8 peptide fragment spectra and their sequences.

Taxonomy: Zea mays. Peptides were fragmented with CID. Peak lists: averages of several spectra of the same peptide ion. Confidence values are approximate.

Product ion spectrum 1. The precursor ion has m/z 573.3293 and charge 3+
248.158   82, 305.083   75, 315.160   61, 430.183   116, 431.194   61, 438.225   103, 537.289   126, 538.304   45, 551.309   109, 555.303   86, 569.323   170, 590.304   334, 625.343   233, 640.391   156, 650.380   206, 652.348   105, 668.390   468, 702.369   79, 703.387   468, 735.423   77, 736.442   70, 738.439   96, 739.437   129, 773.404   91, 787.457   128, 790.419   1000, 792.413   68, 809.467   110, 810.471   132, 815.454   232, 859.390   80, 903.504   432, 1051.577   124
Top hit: LPLSGTVFLSLNDLTK - 90%
Calculated mass: 1716.9662 Da
Matched intensity: 70%
Stretches of unproven order: L1-T6, N12-L14, T15-K16
Identified fragments:
248.158   82 y_2, 305.083   75 unassigned, 315.160   61 int(SLN), 430.183   116 int(SLND), 431.194   61 int(SLND) 13C, 438.225   103 unassigned, 537.289   126 unassigned, 538.304   45 unassigned, 551.309   109 b_6-H2O, 555.303   86 int(PLSGTV), 569.323   170 b_6, 590.304   334 y_5, 625.343   233 unassigned, 640.391   156 a_7, 650.380   206 b_7-H2O, 652.348   105 unassigned, 668.390   468 b_7, 702.369   79 unassigned, 703.387   468 y_6, 735.423   77 unassigned, 736.442   70 unassigned, 738.439   96 unassigned, 739.437   129 unassigned, 773.404   91 unassigned, 787.457   128 a_8, 790.419   1000 y_7, 792.413   68 unassigned, 809.467   110 unassigned, 810.471   132 unassigned, 815.454   232 b_8, 859.390   80 unassigned, 903.504   432 y_8, 1051.577   124 unassigned

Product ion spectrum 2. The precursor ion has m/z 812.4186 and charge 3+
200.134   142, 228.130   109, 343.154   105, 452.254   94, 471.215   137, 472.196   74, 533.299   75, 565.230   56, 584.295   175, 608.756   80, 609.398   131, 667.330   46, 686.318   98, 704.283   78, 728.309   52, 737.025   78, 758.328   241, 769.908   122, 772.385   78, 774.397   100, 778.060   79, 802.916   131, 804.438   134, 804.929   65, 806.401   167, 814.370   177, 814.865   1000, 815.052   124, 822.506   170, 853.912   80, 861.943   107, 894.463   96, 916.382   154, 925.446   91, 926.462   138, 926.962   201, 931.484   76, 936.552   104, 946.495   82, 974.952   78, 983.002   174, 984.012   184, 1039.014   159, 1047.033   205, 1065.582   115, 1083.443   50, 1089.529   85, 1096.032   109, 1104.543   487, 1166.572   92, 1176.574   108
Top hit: NLDQLEDAKDLDENGGVHVLLK - 90%
Calculated mass: 2434.2340 Da
Matched intensity: 45%
Stretches of unproven order: A8-D12, G15-V17, H18-K22
Identified fragments:
200.134   142 a_2, 228.130   109 b_2, 343.154   105 b_3, 452.254   94 unassigned, 471.215   137 b_4, 472.196   74 int(LDEN), 533.299   75 y_10++, 565.230   56 unassigned, 584.295   175 b_5, 608.756   80 unassigned, 609.398   131 y_5, 667.330   46 unassigned, 686.318   98 unassigned, 704.283   78 unassigned, 728.309   52 unassigned, 737.025   78 unassigned, 758.328   241 unassigned, 769.908   122 unassigned, 772.385   78 unassigned, 774.397   100 y_21+++, 778.060   79 unassigned, 802.916   131 unassigned, 804.438   134 y_15++, 804.929   65 y_15++ 13C, 806.401   167 p-H2O+++, 814.370   177 unassigned, 814.865   1000 unassigned, 815.052   124 unassigned, 822.506   170 y_8, 853.912   80 unassigned, 861.943   107 y_16++, 894.463   96 unassigned, 916.382   154 unassigned, 925.446   91 unassigned, 926.462   138 y_17++, 926.962   201 y_17++ 13C, 931.484   76 unassigned, 936.552   104 y_9, 946.495   82 unassigned, 974.952   78 unassigned, 983.002   174 y_18++, 984.012   184 unassigned, 1039.014   159 unassigned, 1047.033   205 y_19++, 1065.582   115 y_10, 1083.443   50 unassigned, 1089.529   85 unassigned, 1096.032   109 y_20-NH3++, 1104.543   487 y_20++, 1166.572   92 unassigned, 1176.574   108 unassigned

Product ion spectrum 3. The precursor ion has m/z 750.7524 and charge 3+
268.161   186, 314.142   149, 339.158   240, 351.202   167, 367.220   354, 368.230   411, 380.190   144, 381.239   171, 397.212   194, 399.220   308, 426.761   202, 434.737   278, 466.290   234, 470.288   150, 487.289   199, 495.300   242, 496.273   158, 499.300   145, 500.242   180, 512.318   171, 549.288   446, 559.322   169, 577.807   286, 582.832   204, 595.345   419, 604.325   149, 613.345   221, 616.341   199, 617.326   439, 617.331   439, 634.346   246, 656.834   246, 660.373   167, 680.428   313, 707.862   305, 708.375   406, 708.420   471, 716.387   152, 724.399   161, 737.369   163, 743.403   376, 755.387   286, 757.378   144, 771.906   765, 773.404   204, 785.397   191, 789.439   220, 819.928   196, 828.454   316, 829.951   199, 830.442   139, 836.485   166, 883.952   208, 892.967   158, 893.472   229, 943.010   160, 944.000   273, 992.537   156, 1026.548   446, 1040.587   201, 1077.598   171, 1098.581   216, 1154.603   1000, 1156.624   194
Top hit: PAVVVELGAFLGASALHMAAVAR - 99%
Calculated mass: 2249.2354 Da
Matched intensity: 53%
Stretches of unproven order: P1-V3, S14-A15, H17-M18, A19-R23
Identified fragments:
268.161   186 b_3, 314.142   149 unassigned, 339.158   240 unassigned, 351.202   167 unassigned, 367.220   354 b_4, 368.230   411 unassigned, 380.190   144 unassigned, 381.239   171 unassigned, 397.212   194 unassigned, 399.220   308 y_4-NH3, 426.761   202 unassigned, 434.737   278 y_8++, 466.290   234 b_5, 470.288   150 y_5-NH3, 487.289   199 y_5, 495.300   242 unassigned, 496.273   158 unassigned, 499.300   145 unassigned, 500.242   180 unassigned, 512.318   171 unassigned, 549.288   446 y_11++, 559.322   169 unassigned, 577.807   286 y_12++, 582.832   204 unassigned, 595.345   419 b_6, 604.325   149 unassigned, 613.345   221 unassigned, 616.341   199 unassigned, 617.326   439 unassigned, 617.331   439 unassigned, 634.346   246 y_13++, 656.834   246 unassigned, 660.373   167 unassigned, 680.428   313 a_7, 707.862   305 y_14++, 708.375   406 y_14++ 13C, 708.420   471 b_7, 716.387   152 unassigned, 724.399   161 unassigned, 737.369   163 unassigned, 743.403   376 y_15++, 755.387   286 y_7, 757.378   144 unassigned, 771.906   765 y_16++, 773.404   204 unassigned, 785.397   191 unassigned, 789.439   220 unassigned, 819.928   196 y_17-NH3++, 828.454   316 y_17++, 829.951   199 unassigned, 830.442   139 unassigned, 836.485   166 b_9, 883.952   208 y_18-H2O++, 892.967   158 y_18++, 893.472   229 y_18++ 13C, 943.010   160 unassigned, 944.000   273 unassigned, 992.537   156 unassigned, 1026.548   446 y_10, 1040.587   201 unassigned, 1077.598   171 unassigned, 1098.581   216 unassigned, 1154.603   1000 y_12, 1156.624   194 unassigned

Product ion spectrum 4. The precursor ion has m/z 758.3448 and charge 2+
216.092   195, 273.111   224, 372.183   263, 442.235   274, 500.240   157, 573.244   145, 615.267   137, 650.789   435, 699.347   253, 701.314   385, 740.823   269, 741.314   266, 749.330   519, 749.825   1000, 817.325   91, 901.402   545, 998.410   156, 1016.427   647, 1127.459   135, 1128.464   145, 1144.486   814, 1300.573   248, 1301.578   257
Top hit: NTGVQDSDAWSAHK - 99%
Calculated mass: 1514.6750 Da
Matched intensity: 88%
Stretches of unproven order: G3-V4, S7-D8, A9-W10, S11-K14
Identified fragments:
216.092   195 b_2, 273.111   224 unassigned, 372.183   263 b_4, 442.235   274 y_4, 500.240   157 b_5, 573.244   145 unassigned, 615.267   137 b_6, 650.789   435 y_12++, 699.347   253 y_6, 701.314   385 y_13++, 740.823   269 unassigned, 741.314   266 unassigned, 749.330   519 p-H2O++, 749.825   1000 p-NH3++, 817.325   91 b_8, 901.402   545 y_8, 998.410   156 y_9-H2O, 1016.427   647 y_9, 1127.459   135 y_10-NH3, 1128.464   145 y_10-NH3 13C, 1144.486   814 y_10, 1300.573   248 y_12, 1301.578   257 y_12 13C

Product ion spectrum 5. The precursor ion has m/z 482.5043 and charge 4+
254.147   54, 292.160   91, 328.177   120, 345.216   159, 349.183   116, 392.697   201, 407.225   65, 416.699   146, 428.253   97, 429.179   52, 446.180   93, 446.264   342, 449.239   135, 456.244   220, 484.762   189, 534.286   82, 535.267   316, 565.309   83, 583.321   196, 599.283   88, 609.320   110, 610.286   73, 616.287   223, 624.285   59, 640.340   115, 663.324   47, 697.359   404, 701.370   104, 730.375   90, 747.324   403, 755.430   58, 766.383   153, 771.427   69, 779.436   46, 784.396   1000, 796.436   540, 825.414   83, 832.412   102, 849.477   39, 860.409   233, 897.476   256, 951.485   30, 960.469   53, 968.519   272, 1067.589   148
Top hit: MGLSDKDIVALSGGHTLVN - 99%
Calculated mass: 1925.9881 Da
Matched intensity: 66%
Stretches of unproven order: M1-D7, L17-N19
Identified fragments:
254.147   54 unassigned, 292.160   91 y_5++, 328.177   120 y_3-NH3, 345.216   159 y_3, 349.183   116 y_7++, 392.697   201 y_8++, 407.225   65 unassigned, 416.699   146 unassigned, 428.253   97 y_4-H2O, 429.179   52 unassigned, 446.180   93 int(SDKD), 446.264   342 y_4, 449.239   135 y_9++, 456.244   220 unassigned, 484.762   189 y_10++, 534.286   82 y_11++, 535.267   316 unassigned, 565.309   83 y_5-H2O, 583.321   196 y_5, 599.283   88 unassigned, 609.320   110 unassigned, 610.286   73 unassigned, 616.287   223 unassigned, 624.285   59 unassigned, 640.340   115 y_6, 663.324   47 unassigned, 697.359   404 y_7, 701.370   104 unassigned, 730.375   90 unassigned, 747.324   403 b_7, 755.430   58 unassigned, 766.383   153 y_8-H2O, 771.427   69 unassigned, 779.436   46 unassigned, 784.396   1000 y_8, 796.436   540 unassigned, 825.414   83 unassigned, 832.412   102 a_8, 849.477   39 unassigned, 860.409   233 b_8, 897.476   256 y_9, 951.485   30 y_10-NH3, 960.469   53 unassigned, 968.519   272 y_10, 1067.589   148 y_11

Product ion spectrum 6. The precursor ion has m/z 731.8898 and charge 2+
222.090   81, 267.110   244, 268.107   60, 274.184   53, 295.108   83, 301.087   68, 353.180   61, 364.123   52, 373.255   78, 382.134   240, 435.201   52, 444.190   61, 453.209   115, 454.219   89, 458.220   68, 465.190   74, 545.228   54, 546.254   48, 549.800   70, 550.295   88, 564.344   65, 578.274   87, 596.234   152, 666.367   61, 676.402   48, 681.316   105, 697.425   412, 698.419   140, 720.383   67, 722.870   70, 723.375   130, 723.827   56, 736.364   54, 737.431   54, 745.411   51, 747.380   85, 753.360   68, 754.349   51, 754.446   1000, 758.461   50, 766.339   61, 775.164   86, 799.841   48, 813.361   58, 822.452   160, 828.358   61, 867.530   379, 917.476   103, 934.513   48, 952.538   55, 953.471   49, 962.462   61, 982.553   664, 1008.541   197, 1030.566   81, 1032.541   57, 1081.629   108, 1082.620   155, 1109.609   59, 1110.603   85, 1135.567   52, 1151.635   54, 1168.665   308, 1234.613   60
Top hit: MYSVDLGPLNVVR - 99%
Calculated mass: 1461.7650 Da
Matched intensity: 58%
Stretches of unproven order: P8-N10, V12-R13
Identified fragments:
222.090   81 unassigned, 267.110   244 a_2, 268.107   60 unassigned, 274.184   53 y_2, 295.108   83 b_2, 301.087   68 unassigned, 353.180   61 unassigned, 364.123   52 b_3-H2O, 373.255   78 y_3, 382.134   240 b_3, 435.201   52 unassigned, 444.190   61 unassigned, 453.209   115 unassigned, 454.219   89 unassigned, 458.220   68 unassigned, 465.190   74 int(YSVD), 545.228   54 unassigned, 546.254   48 unassigned, 549.800   70 unassigned, 550.295   88 unassigned, 564.344   65 unassigned, 578.274   87 unassigned, 596.234   152 b_5, 666.367   61 y_12++, 676.402   48 unassigned, 681.316   105 unassigned, 697.425   412 y_6, 698.419   140 y_6 13C, 720.383   67 unassigned, 722.870   70 p-H2O++, 723.375   130 p-NH3++, 723.827   56 unassigned, 736.364   54 unassigned, 737.431   54 y_7-NH3, 745.411   51 unassigned, 747.380   85 unassigned, 753.360   68 unassigned, 754.349   51 unassigned, 754.446   1000 y_7, 758.461   50 unassigned, 766.339   61 b_7, 775.164   86 unassigned, 799.841   48 unassigned, 813.361   58 unassigned, 822.452   160 unassigned, 828.358   61 unassigned, 867.530   379 y_8, 917.476   103 unassigned, 934.513   48 unassigned, 952.538   55 unassigned, 953.471   49 unassigned, 962.462   61 unassigned, 982.553   664 y_9, 1008.541   197 unassigned, 1030.566   81 unassigned, 1032.541   57 unassigned, 1081.629   108 y_10, 1082.620   155 unassigned, 1109.609   59 unassigned, 1110.603   85 unassigned, 1135.567   52 unassigned, 1151.635   54 y_11-NH3, 1168.665   308 y_11, 1234.613   60 unassigned

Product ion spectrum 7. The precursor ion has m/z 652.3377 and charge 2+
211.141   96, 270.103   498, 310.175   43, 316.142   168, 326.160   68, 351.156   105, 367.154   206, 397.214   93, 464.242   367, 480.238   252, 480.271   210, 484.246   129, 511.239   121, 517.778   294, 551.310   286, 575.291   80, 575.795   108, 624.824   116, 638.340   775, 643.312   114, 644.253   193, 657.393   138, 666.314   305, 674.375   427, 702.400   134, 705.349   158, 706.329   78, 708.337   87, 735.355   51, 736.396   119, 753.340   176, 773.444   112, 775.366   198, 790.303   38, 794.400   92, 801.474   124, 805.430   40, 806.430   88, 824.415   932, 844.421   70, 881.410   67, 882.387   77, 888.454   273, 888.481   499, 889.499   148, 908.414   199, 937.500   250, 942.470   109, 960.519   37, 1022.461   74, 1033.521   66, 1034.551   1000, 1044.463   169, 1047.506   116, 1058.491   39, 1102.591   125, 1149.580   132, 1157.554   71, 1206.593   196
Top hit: PGDPLWSAGYLK - 99%
Calculated mass: 1302.6608 Da
Matched intensity: 56%
Stretches of unproven order: none
Identified fragments:
211.141   96 int(PL), 270.103   498 b_3, 310.175   43 unassigned, 316.142   168 unassigned, 326.160   68 unassigned, 351.156   105 unassigned, 367.154   206 b_4, 397.214   93 int(PLW), 464.242   367 unassigned, 480.238   252 b_5, 480.271   210 y_4, 484.246   129 int(PLWS), 511.239   121 unassigned, 517.778   294 y_9++, 551.310   286 y_5, 575.291   80 y_10++, 575.795   108 y_10++ 13C, 624.824   116 unassigned, 638.340   775 y_6, 643.312   114 unassigned, 644.253   193 unassigned, 657.393   138 unassigned, 666.314   305 b_6, 674.375   427 unassigned, 702.400   134 unassigned, 705.349   158 unassigned, 706.329   78 unassigned, 708.337   87 unassigned, 735.355   51 unassigned, 736.396   119 unassigned, 753.340   176 b_7, 773.444   112 unassigned, 775.366   198 unassigned, 790.303   38 unassigned, 794.400   92 unassigned, 801.474   124 unassigned, 805.430   40 unassigned, 806.430   88 unassigned, 824.415   932 y_7, 844.421   70 unassigned, 881.410   67 b_9, 882.387   77 unassigned, 888.454   273 unassigned, 888.481   499 unassigned, 889.499   148 unassigned, 908.414   199 unassigned, 937.500   250 y_8, 942.470   109 unassigned, 960.519   37 unassigned, 1022.461   74 unassigned, 1033.521   66 unassigned, 1034.551   1000 y_9, 1044.463   169 b_10, 1047.506   116 unassigned, 1058.491   39 unassigned, 1102.591   125 unassigned, 1149.580   132 y_10, 1157.554   71 b_11, 1206.593   196 y_11

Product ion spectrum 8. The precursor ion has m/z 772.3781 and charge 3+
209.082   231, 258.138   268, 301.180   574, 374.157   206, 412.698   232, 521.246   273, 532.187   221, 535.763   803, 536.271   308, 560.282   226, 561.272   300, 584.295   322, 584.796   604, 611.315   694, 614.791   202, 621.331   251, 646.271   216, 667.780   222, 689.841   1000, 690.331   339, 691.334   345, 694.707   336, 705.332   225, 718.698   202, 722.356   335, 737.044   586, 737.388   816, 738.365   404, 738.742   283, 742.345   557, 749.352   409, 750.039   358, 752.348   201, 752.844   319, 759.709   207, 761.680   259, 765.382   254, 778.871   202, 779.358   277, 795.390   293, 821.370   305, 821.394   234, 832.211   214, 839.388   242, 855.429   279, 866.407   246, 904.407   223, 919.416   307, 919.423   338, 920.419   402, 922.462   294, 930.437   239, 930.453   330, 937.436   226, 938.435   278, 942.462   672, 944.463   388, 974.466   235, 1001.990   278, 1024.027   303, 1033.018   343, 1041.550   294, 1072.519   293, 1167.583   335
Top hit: MFIQTQSTPNPQSLMFYPGK - 99%
Calculated mass: 2314.1126 Da
Matched intensity: 35%
Stretches of unproven order: M1-Q6, S7-T8, P9-N10, F16-Y17, P18-K20
Identified fragments:
209.082   231 unassigned, 258.138   268 unassigned, 301.180   574 y_3, 374.157   206 unassigned, 412.698   232 unassigned, 521.246   273 unassigned, 532.187   221 unassigned, 535.763   803 y_9++, 536.271   308 y_9++ 13C, 560.282   226 unassigned, 561.272   300 unassigned, 584.295   322 y_10++, 584.796   604 unassigned, 611.315   694 y_5, 614.791   202 unassigned, 621.331   251 unassigned, 646.271   216 unassigned, 667.780   222 unassigned, 689.841   1000 y_12++, 690.331   339 y_12++ 13C, 691.334   345 unassigned, 694.707   336 unassigned, 705.332   225 unassigned, 718.698   202 unassigned, 722.356   335 unassigned, 737.044   586 unassigned, 737.388   816 unassigned, 738.365   404 unassigned, 738.742   283 unassigned, 742.345   557 y_6, 749.352   409 b_6, 750.039   358 unassigned, 752.348   201 unassigned, 752.844   319 unassigned, 759.709   207 unassigned, 761.680   259 unassigned, 765.382   254 unassigned, 778.871   202 unassigned, 779.358   277 unassigned, 795.390   293 unassigned, 821.370   305 unassigned, 821.394   234 unassigned, 832.211   214 unassigned, 839.388   242 y_15-NH3++, 855.429   279 y_7, 866.407   246 unassigned, 904.407   223 unassigned, 919.416   307 unassigned, 919.423   338 b_8-H2O, 920.419   402 b_8-NH3, 922.462   294 unassigned, 930.437   239 unassigned, 930.453   330 unassigned, 937.436   226 b_8, 938.435   278 unassigned, 942.462   672 y_8, 944.463   388 unassigned, 974.466   235 unassigned, 1001.990   278 unassigned, 1024.027   303 unassigned, 1033.018   343 unassigned, 1041.550   294 unassigned, 1072.519   293 unassigned, 1167.583   335 y_10